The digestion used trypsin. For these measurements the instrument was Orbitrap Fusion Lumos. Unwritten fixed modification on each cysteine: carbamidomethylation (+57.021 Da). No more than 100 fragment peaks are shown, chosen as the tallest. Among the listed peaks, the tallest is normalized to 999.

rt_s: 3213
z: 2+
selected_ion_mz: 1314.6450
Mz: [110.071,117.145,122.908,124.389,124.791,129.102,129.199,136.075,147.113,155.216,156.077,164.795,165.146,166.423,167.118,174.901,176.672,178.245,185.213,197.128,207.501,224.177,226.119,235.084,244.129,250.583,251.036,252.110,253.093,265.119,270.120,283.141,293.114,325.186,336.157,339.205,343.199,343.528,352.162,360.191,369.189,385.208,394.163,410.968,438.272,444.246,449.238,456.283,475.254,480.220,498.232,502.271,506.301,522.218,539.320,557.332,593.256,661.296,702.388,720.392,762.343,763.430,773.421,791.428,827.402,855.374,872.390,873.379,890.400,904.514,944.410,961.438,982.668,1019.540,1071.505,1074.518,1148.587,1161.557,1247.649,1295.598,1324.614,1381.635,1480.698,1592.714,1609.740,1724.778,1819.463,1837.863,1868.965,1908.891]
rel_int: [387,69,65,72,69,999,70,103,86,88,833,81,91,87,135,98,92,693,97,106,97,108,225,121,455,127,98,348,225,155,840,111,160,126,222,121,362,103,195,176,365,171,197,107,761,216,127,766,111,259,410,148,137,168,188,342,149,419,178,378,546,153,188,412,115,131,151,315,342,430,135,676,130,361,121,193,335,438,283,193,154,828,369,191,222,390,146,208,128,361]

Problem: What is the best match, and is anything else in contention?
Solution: VDKLTYALDEVGYSIAQTYEVNH
Est. probability: 99%
Close rivals: nothing close

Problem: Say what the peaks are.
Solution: 156.077 y1 | 270.120 y2 | 369.189 y3 | 498.232 y4 | 661.296 y5 | 762.343 y6 | 890.400 y7 | 961.438 y8 | 1074.518 y9 | 1161.557 y10 | 1324.614 y11 | 1381.635 y12 | 1480.698 y13 | 1609.740 y14 | 1724.778 y15 | 1837.863 y16 | 1908.891 y17 | 343.199 b3 | 456.283 b4 | 557.332 b5 | 720.392 b6 | 791.428 b7 | 904.514 b8 | 1019.540 b9 | 1148.587 b10 | 1247.649 b11 | 252.110 y2-H2O | 253.093 y2-NH3 | 352.162 y3-NH3 | 480.220 y4-H2O | 872.390 y7-H2O | 873.379 y7-NH3 | 944.410 y8-NH3 | 1592.714 y14-NH3 | 325.186 b3-H2O | 438.272 b4-H2O | 539.320 b5-H2O | 702.388 b6-H2O | 773.421 b7-H2O | 763.430 a7 | 244.129 int. DK | 265.119 int. TY | 293.114 int. YE | 336.157 int. TYA | 394.163 int. TYE | 449.238 int. LTYA | 506.301 int. KLTY | 522.218 int. QTYE | 110.071 immonium H | 136.075 immonium Y

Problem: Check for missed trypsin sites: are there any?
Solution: 1, namely after K3.